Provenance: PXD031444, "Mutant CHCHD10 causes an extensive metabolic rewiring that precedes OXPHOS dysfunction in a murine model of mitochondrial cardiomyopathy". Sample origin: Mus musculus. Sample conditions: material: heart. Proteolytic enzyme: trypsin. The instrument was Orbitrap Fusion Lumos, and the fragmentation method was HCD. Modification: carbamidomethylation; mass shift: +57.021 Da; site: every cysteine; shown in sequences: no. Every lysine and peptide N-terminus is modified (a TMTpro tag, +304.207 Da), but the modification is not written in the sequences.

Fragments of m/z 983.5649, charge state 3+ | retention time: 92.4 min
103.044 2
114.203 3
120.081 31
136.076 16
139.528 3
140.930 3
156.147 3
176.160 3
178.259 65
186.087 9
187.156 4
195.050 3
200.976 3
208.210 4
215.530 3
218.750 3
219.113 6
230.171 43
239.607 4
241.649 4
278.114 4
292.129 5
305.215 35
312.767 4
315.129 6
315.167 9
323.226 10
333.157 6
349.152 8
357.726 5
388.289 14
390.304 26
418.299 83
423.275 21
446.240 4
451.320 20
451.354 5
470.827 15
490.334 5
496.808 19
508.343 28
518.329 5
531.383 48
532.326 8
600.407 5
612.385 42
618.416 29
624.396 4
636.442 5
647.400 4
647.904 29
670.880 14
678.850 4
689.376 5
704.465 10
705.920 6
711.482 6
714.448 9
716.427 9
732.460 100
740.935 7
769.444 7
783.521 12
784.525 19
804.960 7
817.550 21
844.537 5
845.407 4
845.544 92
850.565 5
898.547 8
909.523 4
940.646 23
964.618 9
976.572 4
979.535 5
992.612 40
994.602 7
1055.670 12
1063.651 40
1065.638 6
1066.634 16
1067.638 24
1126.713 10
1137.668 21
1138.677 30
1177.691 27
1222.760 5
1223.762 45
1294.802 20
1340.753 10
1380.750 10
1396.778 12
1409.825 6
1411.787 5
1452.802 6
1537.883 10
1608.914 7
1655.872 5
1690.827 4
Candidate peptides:
1. LLSNLFANYAGADAPADKGK | 0.99
Calculated monoisotopic mass: 2947.6589 Da; Error: +4.7 ppm; Backbone bonds with an ion: 19 of 19; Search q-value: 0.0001; From protein: Myosin-7 (Myh7, Q91Z83); Location: 616-635; Precursor neutral mass: 2947.673 Da
Annotation: 120.081: F immonium, 136.076: Y immonium, 186.087: AN internal, 219.113: FA internal, 278.114: NY internal, 292.129: YAG internal, 305.215: whole tag, 315.129: AGAD internal, 315.167: LSN internal, 333.157: FAN internal, 349.152: ANY internal, 390.304: a1, 418.299: b1, 446.240: NLFA internal, 451.320: y1, 470.827: y3^2, 490.334: y2-H2O, 508.343: y2, 531.383: b2, 600.407: b3-H2O, 612.385: y6^2, 618.416: b3, 647.904: y7^2, 704.465: a4, 714.448: b4-H2O, 716.427: PADK internal, 732.460: b4, 740.935: y9^2, 769.444: y10^2, 804.960: y11^2, 817.550: a5, 845.544: b5, 940.646: y3, 964.618: a6, 992.612: b6, 1055.670: y4, 1063.651: b7, 1126.713: y5, 1177.691: b8, 1223.762: y6, 1294.802: y7, 1340.753: b9, 1409.825: y8, 1411.787: b10, 1537.883: y10, 1608.914: y11